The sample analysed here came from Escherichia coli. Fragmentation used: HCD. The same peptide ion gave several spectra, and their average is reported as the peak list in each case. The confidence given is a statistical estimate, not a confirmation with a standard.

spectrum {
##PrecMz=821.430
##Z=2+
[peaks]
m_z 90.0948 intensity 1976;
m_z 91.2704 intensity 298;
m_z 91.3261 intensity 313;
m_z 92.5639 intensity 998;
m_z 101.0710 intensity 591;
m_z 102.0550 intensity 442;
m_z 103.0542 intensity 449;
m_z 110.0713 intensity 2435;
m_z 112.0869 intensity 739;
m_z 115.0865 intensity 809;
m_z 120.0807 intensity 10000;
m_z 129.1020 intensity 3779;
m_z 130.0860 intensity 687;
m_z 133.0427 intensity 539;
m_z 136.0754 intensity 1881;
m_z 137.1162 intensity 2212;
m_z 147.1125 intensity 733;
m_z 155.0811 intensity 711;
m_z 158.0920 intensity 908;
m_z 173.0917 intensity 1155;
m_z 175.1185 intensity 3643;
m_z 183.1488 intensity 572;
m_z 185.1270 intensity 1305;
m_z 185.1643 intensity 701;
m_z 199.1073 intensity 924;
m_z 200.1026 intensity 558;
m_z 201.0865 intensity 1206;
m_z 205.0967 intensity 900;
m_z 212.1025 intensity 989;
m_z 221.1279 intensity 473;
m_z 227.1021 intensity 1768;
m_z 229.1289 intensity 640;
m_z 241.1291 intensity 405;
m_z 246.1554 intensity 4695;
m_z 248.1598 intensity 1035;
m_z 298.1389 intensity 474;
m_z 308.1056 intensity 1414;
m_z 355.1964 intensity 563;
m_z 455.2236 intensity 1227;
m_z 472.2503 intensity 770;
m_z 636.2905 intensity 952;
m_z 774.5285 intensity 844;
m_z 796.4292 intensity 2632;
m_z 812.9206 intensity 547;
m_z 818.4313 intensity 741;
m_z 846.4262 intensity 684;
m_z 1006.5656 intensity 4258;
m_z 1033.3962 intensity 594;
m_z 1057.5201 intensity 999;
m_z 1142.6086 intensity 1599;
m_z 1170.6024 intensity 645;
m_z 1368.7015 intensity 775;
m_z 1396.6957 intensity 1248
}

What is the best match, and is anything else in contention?
FGCATRPIPNLPEAR
Est. probability: 99%
Other contenders: none close

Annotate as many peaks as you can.
120.0807: F immonium; 246.1554: y2; 1006.5656: y9; 175.1185: y1; 796.4292: y7; 227.1021: internal PE; 1142.6086: a11; 308.1056: b3; 1396.6957: b13; 455.2236: y4-17; 201.0865: internal EA; 173.0917: internal AT; 1057.5201: b10; 212.1025: internal PN; 636.2905: b6; 199.1073: internal PE-28; 158.0920: y1-17; 205.0967: b2; 1368.7015: a13; 472.2503: y4; 818.4313: a8; 112.0869: R-17 immonium; 155.0811: internal AT-18; 846.4262: b8; 1170.6024: b11; 229.1289: y2-17; 812.9206: p-17(2+); 298.1389: internal PEA; 102.0550: E immonium